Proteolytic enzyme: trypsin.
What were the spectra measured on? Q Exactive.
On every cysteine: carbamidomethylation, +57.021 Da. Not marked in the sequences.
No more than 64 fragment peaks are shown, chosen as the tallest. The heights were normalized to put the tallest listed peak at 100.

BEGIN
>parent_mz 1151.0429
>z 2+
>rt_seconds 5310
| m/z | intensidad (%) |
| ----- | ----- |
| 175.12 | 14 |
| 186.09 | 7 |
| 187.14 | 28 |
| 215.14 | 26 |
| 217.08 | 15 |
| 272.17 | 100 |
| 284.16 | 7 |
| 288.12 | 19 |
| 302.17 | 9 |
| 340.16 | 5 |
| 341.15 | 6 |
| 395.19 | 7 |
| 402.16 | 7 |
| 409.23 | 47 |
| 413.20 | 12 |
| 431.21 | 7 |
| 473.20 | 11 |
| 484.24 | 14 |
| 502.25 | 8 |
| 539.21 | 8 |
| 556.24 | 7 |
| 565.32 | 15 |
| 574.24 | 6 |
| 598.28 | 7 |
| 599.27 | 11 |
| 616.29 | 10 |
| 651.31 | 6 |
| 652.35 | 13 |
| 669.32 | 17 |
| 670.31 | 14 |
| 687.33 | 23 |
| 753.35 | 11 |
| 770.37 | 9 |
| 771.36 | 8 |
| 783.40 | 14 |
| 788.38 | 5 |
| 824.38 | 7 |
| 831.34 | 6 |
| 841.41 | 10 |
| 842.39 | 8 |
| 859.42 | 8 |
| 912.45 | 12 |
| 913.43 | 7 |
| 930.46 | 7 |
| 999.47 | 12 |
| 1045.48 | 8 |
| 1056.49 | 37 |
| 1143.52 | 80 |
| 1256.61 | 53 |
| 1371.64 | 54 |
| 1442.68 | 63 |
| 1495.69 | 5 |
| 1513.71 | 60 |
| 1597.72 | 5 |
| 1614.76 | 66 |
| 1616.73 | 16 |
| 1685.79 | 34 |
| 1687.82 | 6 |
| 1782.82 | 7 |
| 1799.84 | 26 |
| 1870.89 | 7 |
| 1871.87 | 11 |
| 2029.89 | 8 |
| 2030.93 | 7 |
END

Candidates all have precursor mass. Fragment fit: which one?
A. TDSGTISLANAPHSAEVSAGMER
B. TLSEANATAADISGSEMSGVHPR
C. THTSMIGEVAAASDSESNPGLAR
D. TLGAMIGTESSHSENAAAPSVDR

TLSEANATAADISGSEMSGVHPR, candidate B.

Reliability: 0.99
Assigned peaks: 175.12 is y(1), 186.09 is internal AN, 187.14 is a(2), 215.14 is b(2), 217.08 is internal SE, 272.17 is y(2), 284.16 is b(3)-H2O, 288.12 is internal SEA, 302.17 is b(3), 402.16 is internal SEAN, 409.23 is y(3), 413.20 is b(4)-H2O, 431.21 is b(4), 484.24 is b(5)-H2O, 502.25 is b(5), 565.32 is y(5), 598.28 is b(6)-H2O, 599.27 is b(6)-NH3, 616.29 is b(6), 652.35 is y(6), 669.32 is b(7)-H2O, 670.31 is b(7)-NH3, 687.33 is b(7), 770.37 is b(8)-H2O, 771.36 is b(8)-NH3, 783.40 is y(7), 788.38 is b(8), 841.41 is b(9)-H2O, 842.39 is b(9)-NH3, 859.42 is b(9), 912.45 is y(8), 913.43 is b(10)-NH3, 930.46 is b(10), 999.47 is y(9), 1045.48 is b(11), 1056.49 is y(10), 1143.52 is y(11), 1256.61 is y(12), 1371.64 is y(13), 1442.68 is y(14), 1495.69 is y(15)-H2O, 1513.71 is y(15), 1597.72 is y(16)-NH3, 1614.76 is y(16), 1685.79 is y(17), 1782.82 is y(18)-NH3, 1799.84 is y(18), 1870.89 is y(19)